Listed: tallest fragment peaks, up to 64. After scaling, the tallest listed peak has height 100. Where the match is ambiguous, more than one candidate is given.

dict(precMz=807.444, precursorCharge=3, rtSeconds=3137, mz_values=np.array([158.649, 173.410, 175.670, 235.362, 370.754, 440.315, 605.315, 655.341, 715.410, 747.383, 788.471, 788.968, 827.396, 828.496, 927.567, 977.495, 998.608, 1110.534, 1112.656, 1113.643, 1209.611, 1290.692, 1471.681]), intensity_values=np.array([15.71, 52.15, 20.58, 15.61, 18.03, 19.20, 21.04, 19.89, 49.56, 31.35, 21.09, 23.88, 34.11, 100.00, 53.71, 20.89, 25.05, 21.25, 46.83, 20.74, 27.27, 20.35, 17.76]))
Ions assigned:
828.496: y7
927.567: y8
715.410: y6
1112.656: y10
827.396: b10-H2O
1209.611: b14
998.608: y9
788.968: y15²⁺ iso1
1110.534: b13
788.471: y15²⁺
1290.692: b15-H2O
What it could be:
#1 GVGESATVGSPPAVVNAVLDALQIR (90%)
Modified residues: none
Formula: C105H178N30O35
Intensity explained: 61%
Backbone bonds with an ion: 8 of 24
Stretches of unproven order: G1-S10, P11-A13, D20-R25

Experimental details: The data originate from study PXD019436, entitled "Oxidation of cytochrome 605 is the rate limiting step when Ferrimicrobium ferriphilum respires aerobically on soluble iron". Biological source: Ferrimicrobium acidiphilum DSM 19497. Recorded for this sample: strain: DSM 19497; material: cells. Proteolysis was carried out with trypsin. Acquired on Orbitrap Fusion with HCD.